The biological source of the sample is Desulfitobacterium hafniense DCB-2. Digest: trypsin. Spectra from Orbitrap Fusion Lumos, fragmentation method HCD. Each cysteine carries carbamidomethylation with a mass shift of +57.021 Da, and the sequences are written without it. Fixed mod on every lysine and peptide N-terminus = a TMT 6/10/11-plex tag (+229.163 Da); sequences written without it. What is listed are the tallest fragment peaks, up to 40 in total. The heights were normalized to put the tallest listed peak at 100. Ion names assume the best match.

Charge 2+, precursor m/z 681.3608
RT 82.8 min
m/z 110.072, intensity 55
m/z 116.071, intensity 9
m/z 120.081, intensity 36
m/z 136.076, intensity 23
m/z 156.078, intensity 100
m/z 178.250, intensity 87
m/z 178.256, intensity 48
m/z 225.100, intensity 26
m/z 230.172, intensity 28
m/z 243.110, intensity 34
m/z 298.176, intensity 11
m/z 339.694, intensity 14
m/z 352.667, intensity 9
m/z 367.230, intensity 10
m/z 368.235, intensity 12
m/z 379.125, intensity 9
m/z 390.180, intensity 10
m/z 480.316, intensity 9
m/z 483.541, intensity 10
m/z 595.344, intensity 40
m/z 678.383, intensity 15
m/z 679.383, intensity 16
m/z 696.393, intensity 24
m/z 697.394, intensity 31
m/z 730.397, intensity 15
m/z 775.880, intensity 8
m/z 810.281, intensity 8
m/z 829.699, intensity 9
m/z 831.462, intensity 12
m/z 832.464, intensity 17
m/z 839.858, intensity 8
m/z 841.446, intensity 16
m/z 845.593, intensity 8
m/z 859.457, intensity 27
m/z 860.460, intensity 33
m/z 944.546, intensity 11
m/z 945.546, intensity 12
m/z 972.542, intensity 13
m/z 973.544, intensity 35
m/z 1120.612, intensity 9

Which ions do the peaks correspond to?
156.078 y(1) +H; 243.110 y(2) +S; 390.180 y(3) +F; 367.230 b(1) +H; 480.316 b(2) +L; 595.344 b(3) +D; 696.393 b(4) +T; 859.457 b(5) +Y; 972.542 b(6) +L; 225.100 y(2)-H2O; 678.383 b(4)-H2O; 339.694 b(4)-H2O++; 841.446 b(5)-H2O; 831.462 a(5); 944.546 a(6); 110.072 Imm-H; 120.081 Imm-F; 136.076 Imm-Y; 230.172 cleaved tag; 945.546 a(6) isotope

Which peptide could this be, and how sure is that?
HLDTYLFSH - confident, 99%

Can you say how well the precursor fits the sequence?
The calculated value is m/z 681.3562, and the resulting error is +6.8 ppm.

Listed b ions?
b1, b2, b3, b4, b5 and b6.

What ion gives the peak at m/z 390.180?
m/z 390.180: y(3), the last 3 residues (FSH), charge 1+.